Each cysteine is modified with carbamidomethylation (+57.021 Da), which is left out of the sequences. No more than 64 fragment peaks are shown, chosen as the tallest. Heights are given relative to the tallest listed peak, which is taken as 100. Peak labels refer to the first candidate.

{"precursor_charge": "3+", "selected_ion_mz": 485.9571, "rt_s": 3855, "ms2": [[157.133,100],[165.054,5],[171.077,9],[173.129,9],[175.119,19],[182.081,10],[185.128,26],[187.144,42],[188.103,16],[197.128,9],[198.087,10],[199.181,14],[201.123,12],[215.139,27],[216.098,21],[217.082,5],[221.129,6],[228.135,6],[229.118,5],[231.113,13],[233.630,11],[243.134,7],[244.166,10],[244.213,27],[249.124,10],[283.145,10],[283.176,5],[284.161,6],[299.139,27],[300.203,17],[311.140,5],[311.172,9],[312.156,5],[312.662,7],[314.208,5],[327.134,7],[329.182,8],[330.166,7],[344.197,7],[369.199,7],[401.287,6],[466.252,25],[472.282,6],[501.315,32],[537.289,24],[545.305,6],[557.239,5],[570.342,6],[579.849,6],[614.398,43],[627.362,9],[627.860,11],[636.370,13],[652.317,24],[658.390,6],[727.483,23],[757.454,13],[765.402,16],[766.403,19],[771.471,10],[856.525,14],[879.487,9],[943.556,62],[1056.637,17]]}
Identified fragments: a2 157.133 | b2 185.128 | y2 244.166 | int(LNT-H2O) 311.172 | int(LSE-H2O) 312.156 | int(LNT) 329.182 | int(LSE) 330.166 | y8++ 472.282 | y4 501.315 | y10-H2O++ 570.342 | y5 614.398 | y11-H2O++ 627.362 | y11-NH3++ 627.860 | y11++ 636.370 | y6 727.483 | y7 856.525 | y8 943.556 | y9 1056.637
Best candidate: ALNTLSEILTRPK
Conf.: almost certain
Modifications: none; Calculated monoisotopic mass: 1454.8457 Da; Mass error: +2.6 ppm; Bonds covered: 8 of 12; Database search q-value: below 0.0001; Precursor neutral mass: 1454.849 Da; Order not fixed by the main ion series: A1-L2, N3-T4, T10-R11, P12-K13
Likely interfering peptide: YYFTIIDAPGHR [z=3] - y1 175.119 | b2 327.134 | y3 369.199 | y4 466.252 | y5 537.289 | y6 652.317 | y7 765.402

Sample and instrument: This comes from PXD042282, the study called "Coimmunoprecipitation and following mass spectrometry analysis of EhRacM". Sample from Entamoeba histolytica HM-1:IMSS. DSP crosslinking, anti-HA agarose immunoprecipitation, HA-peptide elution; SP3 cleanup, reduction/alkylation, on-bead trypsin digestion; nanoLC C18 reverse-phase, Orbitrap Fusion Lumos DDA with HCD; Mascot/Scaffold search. Conditions of this sample: strain: HM-1:IMSS; material: trophozoites; genotype: empty vector (pEhEx-HA mock); treatment: DSP crosslinking; medium: BIS medium; extract: anti-HA co-immunoprecipitation eluate. Proteolysis was carried out with trypsin. Source instrument: Orbitrap Fusion Lumos.